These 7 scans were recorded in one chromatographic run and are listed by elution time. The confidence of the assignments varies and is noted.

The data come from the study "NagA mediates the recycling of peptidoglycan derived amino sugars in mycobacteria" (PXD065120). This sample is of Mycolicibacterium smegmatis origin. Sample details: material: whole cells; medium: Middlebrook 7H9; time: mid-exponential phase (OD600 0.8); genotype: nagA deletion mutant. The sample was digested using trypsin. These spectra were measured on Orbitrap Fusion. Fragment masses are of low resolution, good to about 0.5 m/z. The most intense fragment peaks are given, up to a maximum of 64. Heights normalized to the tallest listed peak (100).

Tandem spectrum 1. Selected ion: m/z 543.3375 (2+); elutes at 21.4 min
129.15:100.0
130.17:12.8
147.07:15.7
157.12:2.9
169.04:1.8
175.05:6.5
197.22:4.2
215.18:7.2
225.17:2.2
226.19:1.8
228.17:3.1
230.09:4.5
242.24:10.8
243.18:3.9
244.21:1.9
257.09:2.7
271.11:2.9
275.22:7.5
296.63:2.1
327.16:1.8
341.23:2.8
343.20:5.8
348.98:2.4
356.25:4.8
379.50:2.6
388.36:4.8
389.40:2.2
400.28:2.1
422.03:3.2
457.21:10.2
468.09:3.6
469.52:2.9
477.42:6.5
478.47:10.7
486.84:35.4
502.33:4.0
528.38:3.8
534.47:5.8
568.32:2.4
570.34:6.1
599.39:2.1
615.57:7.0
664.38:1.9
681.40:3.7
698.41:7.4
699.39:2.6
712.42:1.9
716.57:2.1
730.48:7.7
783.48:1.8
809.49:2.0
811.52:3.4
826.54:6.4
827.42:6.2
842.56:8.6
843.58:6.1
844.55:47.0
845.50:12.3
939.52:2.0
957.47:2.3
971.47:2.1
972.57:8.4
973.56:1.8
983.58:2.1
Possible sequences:
  RSLLEVIQK - fair
Fragment annotation: 129.15 is a1, 147.07 is y1, 257.09 is y2-H2O, 275.22 is y2, 388.36 is y3, 681.40 is b6-NH3, 698.41 is b6, 699.39 is b6 M+1, 712.42 is y6-NH3, 811.52 is b7, 842.56 is y7, 939.52 is b8

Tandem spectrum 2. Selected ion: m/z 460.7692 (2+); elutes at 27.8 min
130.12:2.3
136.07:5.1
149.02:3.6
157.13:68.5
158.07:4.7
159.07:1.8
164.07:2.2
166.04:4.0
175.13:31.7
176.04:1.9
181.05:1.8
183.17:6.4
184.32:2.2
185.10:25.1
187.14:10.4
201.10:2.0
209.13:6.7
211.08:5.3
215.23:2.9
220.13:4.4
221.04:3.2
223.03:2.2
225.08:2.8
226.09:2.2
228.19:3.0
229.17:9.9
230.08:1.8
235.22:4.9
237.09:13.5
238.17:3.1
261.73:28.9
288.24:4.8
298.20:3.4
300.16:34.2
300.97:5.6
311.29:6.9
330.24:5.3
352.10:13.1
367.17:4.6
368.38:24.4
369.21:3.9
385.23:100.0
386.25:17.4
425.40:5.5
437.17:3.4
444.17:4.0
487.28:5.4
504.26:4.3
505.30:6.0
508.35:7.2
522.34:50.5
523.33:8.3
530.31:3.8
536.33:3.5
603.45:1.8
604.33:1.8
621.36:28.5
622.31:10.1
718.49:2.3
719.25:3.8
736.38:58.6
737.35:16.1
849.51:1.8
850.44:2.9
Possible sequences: unknown

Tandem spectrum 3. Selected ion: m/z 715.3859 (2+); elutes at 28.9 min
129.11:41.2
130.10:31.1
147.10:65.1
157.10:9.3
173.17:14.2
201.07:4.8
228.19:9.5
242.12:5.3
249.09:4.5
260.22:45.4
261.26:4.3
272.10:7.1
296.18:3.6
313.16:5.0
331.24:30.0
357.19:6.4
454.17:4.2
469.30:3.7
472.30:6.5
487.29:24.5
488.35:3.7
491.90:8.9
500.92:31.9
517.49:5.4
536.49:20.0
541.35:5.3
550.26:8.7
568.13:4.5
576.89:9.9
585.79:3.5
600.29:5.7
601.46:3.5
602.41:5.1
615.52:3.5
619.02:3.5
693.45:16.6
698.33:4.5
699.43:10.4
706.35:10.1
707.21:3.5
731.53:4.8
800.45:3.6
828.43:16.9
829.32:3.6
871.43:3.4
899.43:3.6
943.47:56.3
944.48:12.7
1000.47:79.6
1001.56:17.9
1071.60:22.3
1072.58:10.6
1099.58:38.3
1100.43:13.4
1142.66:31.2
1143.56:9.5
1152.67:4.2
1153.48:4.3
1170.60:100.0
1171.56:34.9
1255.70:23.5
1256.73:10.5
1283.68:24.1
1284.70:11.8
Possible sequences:
  TVRENVEDGVAIK - firm
Mods: none; Formula: C60H104N18O22
Fragment annotation: 129.11 is y1-H2O, 147.10 is y1, 173.17 is a2, 201.07 is b2, 242.12 is y2-H2O, 260.22 is y2, 313.16 is y3-H2O, 331.24 is y3, 357.19 is b3, 487.29 is y5, 488.35 is y5 M+1, 491.90 is b9-H2O++, 500.92 is b9++, 550.26 is b10++, 585.79 is b11++, 600.29 is b5, 602.41 is y6, 615.52 is y11++, 699.43 is b6, 706.35 is precursor-H2O++, 731.53 is y7, 800.45 is a7, 828.43 is b7, 829.32 is b7 M+1, 943.47 is b8, 944.48 is y9, 1000.47 is b9, 1001.56 is b9 M+1, 1071.60 is a10, 1099.58 is b10, 1100.43 is b10 M+1, 1152.67 is b11-H2O, 1153.48 is b11-NH3, 1170.60 is b11, 1171.56 is b11 M+1, 1255.70 is a12, 1283.68 is b12, 1284.70 is b12 M+1

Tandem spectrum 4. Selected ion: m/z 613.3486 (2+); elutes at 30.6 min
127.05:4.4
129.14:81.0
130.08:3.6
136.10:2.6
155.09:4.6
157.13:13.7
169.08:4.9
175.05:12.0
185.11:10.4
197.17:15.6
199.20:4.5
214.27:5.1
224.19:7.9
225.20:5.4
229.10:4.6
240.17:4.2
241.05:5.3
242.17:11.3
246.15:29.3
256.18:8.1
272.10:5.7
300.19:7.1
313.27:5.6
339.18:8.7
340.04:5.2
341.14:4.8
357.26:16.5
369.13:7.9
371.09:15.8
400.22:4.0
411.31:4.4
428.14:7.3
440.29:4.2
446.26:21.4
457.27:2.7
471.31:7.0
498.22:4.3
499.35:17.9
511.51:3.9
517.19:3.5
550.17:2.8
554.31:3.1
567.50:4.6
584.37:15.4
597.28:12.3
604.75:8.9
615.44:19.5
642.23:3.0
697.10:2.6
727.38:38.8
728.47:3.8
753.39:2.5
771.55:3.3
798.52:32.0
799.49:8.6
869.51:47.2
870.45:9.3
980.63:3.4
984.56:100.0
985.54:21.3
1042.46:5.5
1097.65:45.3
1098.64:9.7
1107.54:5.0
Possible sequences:
  KLDAALPAAEAR - firm
Mods: none; Formula: C53H92N16O17
Fragment annotation: 157.13 is y1-H2O, 175.05 is y1, 214.27 is a2, 224.19 is b2-H2O, 229.10 is y2-NH3, 242.17 is b2, 246.15 is y2, 339.18 is b3-H2O, 357.26 is b3, 411.31 is b4-NH3, 446.26 is y4, 471.31 is a5, 499.35 is b5, 584.37 is a6, 597.28 is y6-NH3, 727.38 is y7, 728.47 is y7 M+1, 798.52 is y8, 799.49 is y8 M+1, 869.51 is y9, 870.45 is y9 M+1, 980.63 is b10, 984.56 is y10, 985.54 is y10 M+1, 1097.65 is y11, 1098.64 is y11 M+1

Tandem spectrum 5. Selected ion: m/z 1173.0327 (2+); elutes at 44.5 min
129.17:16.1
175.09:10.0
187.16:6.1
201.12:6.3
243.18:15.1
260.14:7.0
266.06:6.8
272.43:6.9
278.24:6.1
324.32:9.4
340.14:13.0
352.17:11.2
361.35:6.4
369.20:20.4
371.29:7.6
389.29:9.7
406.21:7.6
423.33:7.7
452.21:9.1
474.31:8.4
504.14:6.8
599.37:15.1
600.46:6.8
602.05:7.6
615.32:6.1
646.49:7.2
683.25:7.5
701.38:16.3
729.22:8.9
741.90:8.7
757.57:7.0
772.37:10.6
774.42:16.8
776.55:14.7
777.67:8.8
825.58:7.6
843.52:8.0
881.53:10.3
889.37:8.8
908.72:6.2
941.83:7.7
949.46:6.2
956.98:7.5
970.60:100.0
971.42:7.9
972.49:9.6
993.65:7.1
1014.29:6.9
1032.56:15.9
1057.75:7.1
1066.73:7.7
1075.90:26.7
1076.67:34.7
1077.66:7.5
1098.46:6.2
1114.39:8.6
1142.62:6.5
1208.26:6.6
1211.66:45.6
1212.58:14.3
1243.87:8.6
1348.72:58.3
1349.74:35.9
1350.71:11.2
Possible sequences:
  GGQYPPEQGGYPPQDQGGYPPR - firm
Mods: none; Formula: C104H145N29O34
Fragment annotation: 175.09 is y1, 243.18 is b3, 352.17 is y3-NH3, 369.20 is y3, 389.29 is b4-NH3, 406.21 is b4, 646.49 is y6, 701.38 is a7, 729.22 is b7, 774.42 is y7, 889.37 is y8, 970.60 is y18++, 971.42 is b10, 1211.66 is y11, 1212.58 is y11 M+1

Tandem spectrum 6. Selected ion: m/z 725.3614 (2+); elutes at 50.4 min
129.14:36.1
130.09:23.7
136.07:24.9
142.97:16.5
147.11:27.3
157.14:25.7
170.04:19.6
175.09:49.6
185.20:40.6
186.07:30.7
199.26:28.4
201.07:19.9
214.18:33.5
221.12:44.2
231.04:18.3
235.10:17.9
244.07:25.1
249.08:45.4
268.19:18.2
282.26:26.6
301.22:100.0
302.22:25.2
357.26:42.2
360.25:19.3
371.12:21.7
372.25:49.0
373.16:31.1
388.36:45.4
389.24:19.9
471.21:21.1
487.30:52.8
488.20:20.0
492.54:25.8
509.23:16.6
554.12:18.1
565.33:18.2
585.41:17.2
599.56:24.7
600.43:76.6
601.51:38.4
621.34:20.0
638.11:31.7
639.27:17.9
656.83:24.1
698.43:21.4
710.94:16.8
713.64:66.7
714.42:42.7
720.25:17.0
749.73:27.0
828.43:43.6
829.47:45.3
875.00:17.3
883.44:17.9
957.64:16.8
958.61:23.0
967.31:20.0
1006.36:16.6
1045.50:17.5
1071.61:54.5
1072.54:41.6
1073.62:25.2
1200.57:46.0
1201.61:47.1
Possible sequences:
  M(+15.99)TENEDILVNVR at M+1 - good
Mods: oxidation on M1; Formula: C59H101N17O23S
Fragment annotation: 157.14 is y1-H2O, 175.09 is y1, 221.12 is a2, 231.04 is b2-H2O, 249.08 is b2, 357.26 is y6++, 371.12 is y3-NH3, 388.36 is y3, 487.30 is y4, 488.20 is y4 M+1, 600.43 is y5, 601.51 is y5 M+1, 621.34 is b5, 713.64 is y6, 828.43 is y7, 957.64 is y8, 1071.61 is y9, 1072.54 is y9 M+1, 1200.57 is y10

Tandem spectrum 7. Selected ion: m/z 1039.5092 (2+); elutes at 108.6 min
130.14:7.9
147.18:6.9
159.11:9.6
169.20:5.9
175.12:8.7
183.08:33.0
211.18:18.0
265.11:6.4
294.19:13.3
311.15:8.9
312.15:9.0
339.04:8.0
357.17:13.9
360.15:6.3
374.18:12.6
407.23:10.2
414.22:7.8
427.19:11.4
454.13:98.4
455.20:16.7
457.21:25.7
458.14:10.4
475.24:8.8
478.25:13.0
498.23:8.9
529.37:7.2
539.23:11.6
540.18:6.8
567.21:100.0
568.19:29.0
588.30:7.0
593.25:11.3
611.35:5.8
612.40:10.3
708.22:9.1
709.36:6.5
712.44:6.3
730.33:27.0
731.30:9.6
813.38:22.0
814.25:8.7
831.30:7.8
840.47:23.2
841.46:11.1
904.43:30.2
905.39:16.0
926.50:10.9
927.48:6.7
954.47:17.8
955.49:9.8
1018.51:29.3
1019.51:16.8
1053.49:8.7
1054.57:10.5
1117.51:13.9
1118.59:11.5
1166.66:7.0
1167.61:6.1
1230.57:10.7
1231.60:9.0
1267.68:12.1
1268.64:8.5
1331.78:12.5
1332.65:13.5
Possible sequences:
  SNGDPLYTLVNPVDDALM(+15.99)K - firm
Mods: oxidation on M18; Formula: C90H144N22O32S
Fragment annotation: 130.14 is y1-NH3, 147.18 is y1, 294.19 is y2, 357.17 is b4-NH3, 374.18 is b4, 407.23 is y3, 454.13 is b5-NH3, 455.20 is b5-NH3 M+1, 478.25 is y4, 567.21 is b6-NH3, 568.19 is b6-NH3 M+1, 593.25 is y5, 708.22 is y6, 730.33 is b7-NH3, 731.30 is b7-NH3 M+1, 831.30 is b8-NH3, 904.43 is y8, 905.39 is y8 M+1, 1018.51 is y9, 1019.51 is y9 M+1, 1117.51 is y10, 1118.59 is y10 M+1, 1230.57 is y11, 1231.60 is y11 M+1, 1331.78 is y12